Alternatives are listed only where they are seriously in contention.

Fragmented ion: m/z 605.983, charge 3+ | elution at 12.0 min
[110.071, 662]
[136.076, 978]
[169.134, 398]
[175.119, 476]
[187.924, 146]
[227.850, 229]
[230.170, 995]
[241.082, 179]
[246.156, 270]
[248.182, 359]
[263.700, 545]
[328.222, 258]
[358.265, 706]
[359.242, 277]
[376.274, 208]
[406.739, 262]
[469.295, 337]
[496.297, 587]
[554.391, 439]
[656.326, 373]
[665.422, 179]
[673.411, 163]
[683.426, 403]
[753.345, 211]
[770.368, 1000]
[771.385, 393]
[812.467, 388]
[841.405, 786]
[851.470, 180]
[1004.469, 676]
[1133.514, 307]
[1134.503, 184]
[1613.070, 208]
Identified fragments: imm. H 110.07; imm. Y 136.08; y1 175.12; tag ion 230.17; y2 246.16; b1 358.27; y3 359.24; b5 2+ 406.74; y4 496.30; b3 554.39; y5 656.33; b4-H2O 665.42; b4 683.43; y6-NH3 753.35; y6 770.37; b5 812.47; y7 841.41; y8 1004.47; y9 1133.51
Interpretation: (tmt)-KPVEEYANC(cam)HLAR (60%); K(tmt)PVEEYANC(cam)HLAR (40%)
The fragments leave the site open.
Protein's organism: Homo sapiens
Neutral mass: 1814.927 Da

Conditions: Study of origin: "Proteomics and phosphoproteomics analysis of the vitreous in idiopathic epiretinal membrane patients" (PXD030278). Species of origin: Homo sapiens. Enzyme used for proteolysis: trypsin. Peptides were fragmented with HCD and the spectra were recorded on Orbitrap Exploris 480.